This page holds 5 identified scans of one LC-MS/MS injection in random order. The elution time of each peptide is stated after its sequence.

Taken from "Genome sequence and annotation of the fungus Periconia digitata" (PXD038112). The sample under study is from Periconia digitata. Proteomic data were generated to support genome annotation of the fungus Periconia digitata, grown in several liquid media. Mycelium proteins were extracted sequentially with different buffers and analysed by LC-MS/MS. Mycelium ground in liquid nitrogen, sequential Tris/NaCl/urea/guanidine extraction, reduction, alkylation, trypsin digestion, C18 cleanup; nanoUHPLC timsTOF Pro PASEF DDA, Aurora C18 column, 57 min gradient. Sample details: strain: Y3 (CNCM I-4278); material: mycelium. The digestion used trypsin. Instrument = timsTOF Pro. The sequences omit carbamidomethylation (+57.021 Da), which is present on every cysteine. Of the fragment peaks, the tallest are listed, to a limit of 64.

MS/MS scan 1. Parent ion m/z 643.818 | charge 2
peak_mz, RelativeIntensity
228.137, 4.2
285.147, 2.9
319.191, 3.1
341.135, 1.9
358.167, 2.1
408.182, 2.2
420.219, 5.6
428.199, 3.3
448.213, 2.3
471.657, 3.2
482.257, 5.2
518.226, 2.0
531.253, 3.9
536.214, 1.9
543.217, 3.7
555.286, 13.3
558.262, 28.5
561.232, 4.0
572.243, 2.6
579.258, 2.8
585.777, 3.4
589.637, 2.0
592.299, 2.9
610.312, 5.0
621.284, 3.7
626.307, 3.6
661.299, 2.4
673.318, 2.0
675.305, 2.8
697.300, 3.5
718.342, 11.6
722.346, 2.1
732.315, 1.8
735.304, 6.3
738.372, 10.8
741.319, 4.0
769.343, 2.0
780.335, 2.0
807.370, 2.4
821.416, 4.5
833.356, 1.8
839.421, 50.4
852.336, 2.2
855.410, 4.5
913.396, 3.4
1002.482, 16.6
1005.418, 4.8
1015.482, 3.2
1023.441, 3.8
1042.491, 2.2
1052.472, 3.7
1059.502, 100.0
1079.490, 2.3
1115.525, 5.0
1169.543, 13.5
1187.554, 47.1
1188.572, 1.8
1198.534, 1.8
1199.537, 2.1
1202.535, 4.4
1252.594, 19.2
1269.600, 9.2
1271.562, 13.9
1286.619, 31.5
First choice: VQGYTQQYTAK (confidence 99%)
Assignments: 1059.502 -> y9, 839.421 -> y7, 1187.554 -> y10, 1286.619 -> p, 1002.482 -> y8, 1169.543 -> y10-H2O, 738.372 -> y6, 420.219 -> y7++, 482.257 -> y4, 610.312 -> y5, 821.416 -> y7-H2O, 228.137 -> b2, 531.253 -> b5-H2O, 1052.472 -> b9-NH3, 585.777 -> y10-NH3++, 319.191 -> y3, 592.299 -> y5-H2O, 448.213 -> b4, 1042.491 -> y9-NH3, 358.167 -> internal TQQ
Elution time: 10.8 minutes

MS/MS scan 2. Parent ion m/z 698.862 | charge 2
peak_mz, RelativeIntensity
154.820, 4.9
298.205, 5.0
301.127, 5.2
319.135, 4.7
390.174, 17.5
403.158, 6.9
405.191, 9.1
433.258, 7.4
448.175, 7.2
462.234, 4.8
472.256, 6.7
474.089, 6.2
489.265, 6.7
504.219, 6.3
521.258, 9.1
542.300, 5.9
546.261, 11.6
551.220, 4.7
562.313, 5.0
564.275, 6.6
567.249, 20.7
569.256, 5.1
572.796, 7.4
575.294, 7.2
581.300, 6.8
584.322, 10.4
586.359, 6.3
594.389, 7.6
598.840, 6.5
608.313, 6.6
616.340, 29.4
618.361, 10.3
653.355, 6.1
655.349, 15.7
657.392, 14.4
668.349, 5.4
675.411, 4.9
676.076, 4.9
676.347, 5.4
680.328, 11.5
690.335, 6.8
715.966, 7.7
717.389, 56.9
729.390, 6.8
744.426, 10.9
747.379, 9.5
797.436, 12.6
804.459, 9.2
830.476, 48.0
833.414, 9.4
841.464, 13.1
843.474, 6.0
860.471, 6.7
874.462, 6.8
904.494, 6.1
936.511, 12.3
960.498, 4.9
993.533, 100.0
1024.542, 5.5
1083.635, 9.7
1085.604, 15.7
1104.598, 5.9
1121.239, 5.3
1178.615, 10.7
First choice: AFGQYLTLLAYH (confidence 99%)
Assignments: 993.533 -> y8, 717.389 -> y6, 830.476 -> y7, 616.340 -> y5, 567.249 -> b5, 390.174 -> y3, 680.328 -> b6, 1178.615 -> y10, 581.300 -> y10-NH3++, 690.335 -> p-NH3++, 301.127 -> y2-H2O, 462.234 -> internal GQYL, 319.135 -> y2
Elution time: 38.2 minutes

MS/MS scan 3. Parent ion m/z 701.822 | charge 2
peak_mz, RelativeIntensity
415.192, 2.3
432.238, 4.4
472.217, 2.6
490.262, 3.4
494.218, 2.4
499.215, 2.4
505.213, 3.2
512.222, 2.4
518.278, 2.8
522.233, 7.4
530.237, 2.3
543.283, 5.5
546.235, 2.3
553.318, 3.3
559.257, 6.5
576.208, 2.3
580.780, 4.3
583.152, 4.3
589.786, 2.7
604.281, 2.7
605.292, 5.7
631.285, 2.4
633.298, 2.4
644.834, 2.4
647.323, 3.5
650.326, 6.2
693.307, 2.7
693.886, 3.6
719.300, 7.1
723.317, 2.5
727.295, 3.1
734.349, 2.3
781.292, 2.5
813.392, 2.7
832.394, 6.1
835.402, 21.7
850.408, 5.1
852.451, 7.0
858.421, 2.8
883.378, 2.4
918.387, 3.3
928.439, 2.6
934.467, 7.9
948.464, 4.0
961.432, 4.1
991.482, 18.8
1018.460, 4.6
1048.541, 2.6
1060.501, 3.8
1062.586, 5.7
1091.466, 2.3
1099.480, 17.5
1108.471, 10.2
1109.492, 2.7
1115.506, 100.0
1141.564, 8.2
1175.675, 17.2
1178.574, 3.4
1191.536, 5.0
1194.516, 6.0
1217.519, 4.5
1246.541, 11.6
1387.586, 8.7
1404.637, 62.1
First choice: VGMPGELDDGWAR (confidence 99%)
Assignments: 1115.506 -> y10, 1246.541 -> y11, 719.300 -> y6, 832.394 -> y7, 1018.460 -> y9, 432.238 -> y3, 961.432 -> y8, 693.307 -> p-NH3++, 604.281 -> y5, 472.217 -> y8-H2O++
Elution time: 29.9 minutes

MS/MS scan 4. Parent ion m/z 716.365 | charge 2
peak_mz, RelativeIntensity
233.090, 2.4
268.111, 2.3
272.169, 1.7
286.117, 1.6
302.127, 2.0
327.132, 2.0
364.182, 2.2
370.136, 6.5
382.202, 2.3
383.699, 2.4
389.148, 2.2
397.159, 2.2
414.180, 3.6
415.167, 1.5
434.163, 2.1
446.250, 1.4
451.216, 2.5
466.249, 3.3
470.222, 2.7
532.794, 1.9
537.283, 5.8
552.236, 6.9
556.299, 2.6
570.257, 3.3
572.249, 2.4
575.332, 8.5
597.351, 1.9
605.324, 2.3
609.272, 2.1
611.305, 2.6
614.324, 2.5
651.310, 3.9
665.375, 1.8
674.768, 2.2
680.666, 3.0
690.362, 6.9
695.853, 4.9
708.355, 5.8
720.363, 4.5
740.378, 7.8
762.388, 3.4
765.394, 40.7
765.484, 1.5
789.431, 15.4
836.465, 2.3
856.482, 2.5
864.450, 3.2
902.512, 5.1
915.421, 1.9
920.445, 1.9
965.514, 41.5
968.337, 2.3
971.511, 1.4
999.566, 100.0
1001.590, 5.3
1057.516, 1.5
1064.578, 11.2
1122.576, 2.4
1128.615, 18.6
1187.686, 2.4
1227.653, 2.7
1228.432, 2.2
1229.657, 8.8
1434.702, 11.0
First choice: AMTEPLVDTVDLK (confidence 99%)
Assignments: 999.566 -> y9, 1128.615 -> y10, 789.431 -> y7, 1229.657 -> y11, 575.332 -> y5, 690.362 -> y6, 902.512 -> y8, 556.299 -> y10-NH3++, 286.117 -> b3-H2O, 1057.516 -> b10
Elution time: 31.4 minutes

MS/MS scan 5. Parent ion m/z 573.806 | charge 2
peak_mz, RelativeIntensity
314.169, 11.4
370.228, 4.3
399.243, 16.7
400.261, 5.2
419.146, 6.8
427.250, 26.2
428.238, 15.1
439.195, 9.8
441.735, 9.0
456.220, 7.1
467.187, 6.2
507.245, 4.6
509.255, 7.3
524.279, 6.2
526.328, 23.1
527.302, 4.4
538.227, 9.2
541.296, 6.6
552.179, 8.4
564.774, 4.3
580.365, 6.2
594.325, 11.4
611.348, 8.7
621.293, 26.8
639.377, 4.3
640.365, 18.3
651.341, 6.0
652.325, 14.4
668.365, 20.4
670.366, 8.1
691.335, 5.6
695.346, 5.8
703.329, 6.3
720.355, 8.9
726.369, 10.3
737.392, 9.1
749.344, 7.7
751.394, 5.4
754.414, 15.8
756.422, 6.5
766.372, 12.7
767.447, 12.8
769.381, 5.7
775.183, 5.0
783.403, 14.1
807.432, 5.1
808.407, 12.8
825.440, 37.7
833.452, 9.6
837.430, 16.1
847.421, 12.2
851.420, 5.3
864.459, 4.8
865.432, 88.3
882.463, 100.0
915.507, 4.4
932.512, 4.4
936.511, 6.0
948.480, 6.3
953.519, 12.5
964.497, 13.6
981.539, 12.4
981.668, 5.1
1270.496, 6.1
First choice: VDVLVNNAGVF (confidence 99%)
Assignments: 882.463 -> b9, 865.432 -> b9-NH3, 825.440 -> b8, 621.293 -> y6, 427.250 -> b4, 526.328 -> b5, 640.365 -> b6, 754.414 -> b7, 964.497 -> b10-NH3, 808.407 -> b8-NH3, 981.539 -> b10, 314.169 -> b3, 833.452 -> y8, 737.392 -> b7-NH3, 720.355 -> y7, 703.329 -> y7-NH3, 807.432 -> b8-H2O, 864.459 -> b9-H2O, 507.245 -> y5, 915.507 -> y9-NH3, 932.512 -> y9
Elution time: 37.2 minutes